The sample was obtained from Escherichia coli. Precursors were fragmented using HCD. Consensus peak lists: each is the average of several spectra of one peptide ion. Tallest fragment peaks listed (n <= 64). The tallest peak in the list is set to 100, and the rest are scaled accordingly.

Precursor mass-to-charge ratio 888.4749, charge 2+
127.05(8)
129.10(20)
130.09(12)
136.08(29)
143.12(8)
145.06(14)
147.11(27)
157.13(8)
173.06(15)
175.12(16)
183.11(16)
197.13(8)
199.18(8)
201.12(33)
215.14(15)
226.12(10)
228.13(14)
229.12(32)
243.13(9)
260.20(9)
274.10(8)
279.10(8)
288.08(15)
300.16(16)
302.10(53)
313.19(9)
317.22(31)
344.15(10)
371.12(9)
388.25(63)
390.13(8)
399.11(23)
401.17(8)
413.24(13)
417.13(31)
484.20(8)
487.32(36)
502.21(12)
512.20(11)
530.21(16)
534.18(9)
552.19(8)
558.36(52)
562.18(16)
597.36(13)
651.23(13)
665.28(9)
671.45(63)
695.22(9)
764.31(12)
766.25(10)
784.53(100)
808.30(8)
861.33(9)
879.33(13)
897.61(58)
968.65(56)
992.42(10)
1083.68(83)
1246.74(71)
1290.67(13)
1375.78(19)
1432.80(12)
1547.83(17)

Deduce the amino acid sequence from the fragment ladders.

For precursor m/z 888.4749 and charge 2+: neutral mass 1774.935 Da.

y ladder as read from the C-terminus, with water plus a proton (19.018) as the base:
y1 147.11: +128.09 = K
y2 260.20: +113.09 = L/I
y3 317.22: +57.02 = G
y4 388.25: +71.03 = A
y5 487.32: +99.07 = V
y6 558.36: +71.04 = A
y7 671.45: +113.09 = L/I
y8 784.53: +113.08 = L/I
y9 897.61: +113.08 = L/I
y10 968.65: +71.04 = A
y11 1083.68: +115.03 = D
y12 1246.74: +163.06 = Y
y13 1375.78: +129.04 = E
y14 1432.80: +57.02 = G
y15 1547.83: +115.03 = maybe D
Step from the last y ion to MH+: 228.11 = maybe D + L/I, or E + V, or M + P; order not shown

Starting from a proton (1.007), the b series reads from the N-terminus:
b2 229.12: +228.11 = maybe D + L/I, or E + V, or M + P; order not shown
b3 344.15: +115.03 = maybe D
b4 401.17: +57.02 = G
b5 530.21: +129.04 = E
b7 808.30: +278.09 = maybe D + Y, or F + M, or M + M(+15.99); order not shown
b8 879.33: +71.03 = A
b9 992.42: +113.09 = L/I

From these steps alone: {228.11}{115.03}GEYDALLLAVAGLK. Read L as L or I.

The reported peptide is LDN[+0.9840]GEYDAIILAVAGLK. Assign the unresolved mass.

Gap 228.11 -> LD (228.111)
Gap 115.03 -> N[+0.9840] (115.027)
Whole peptide: calculated 1774.935 Da, measured 1774.935.

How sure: 99%
Interpreted peaks: 147.11 -> y(1), 260.20 -> y(2), 317.22 -> y(3), 388.25 -> y(4), 487.32 -> y(5), 558.36 -> y(6), 671.45 -> y(7), 784.53 -> y(8), 897.61 -> y(9), 968.65 -> y(10), 1083.68 -> y(11), 1246.74 -> y(12), 1375.78 -> y(13), 1432.80 -> y(14), 1547.83 -> y(15), 229.12 -> b(2), 344.15 -> b(3), 401.17 -> b(4), 530.21 -> b(5), 808.30 -> b(7), 879.33 -> b(8), 992.42 -> b(9), 129.10 -> y(1)-H2O, 130.09 -> y(1)-NH3, 512.20 -> b(5)-H2O, 861.33 -> b(8)-H2O, 201.12 -> a(2), 502.21 -> a(5), 145.06 -> int(N[+0.9840]G-CO), 173.06 -> int(N[+0.9840]G), 228.13 -> int(VAG), 279.10 -> int(YD), 288.08 -> int(DN[+0.9840]G), 300.16 -> int(DAI), 302.10 -> int(N[+0.9840]GE), 413.24 -> int(DAII), 417.13 -> int(DN[+0.9840]GE), 136.08 -> imm. Y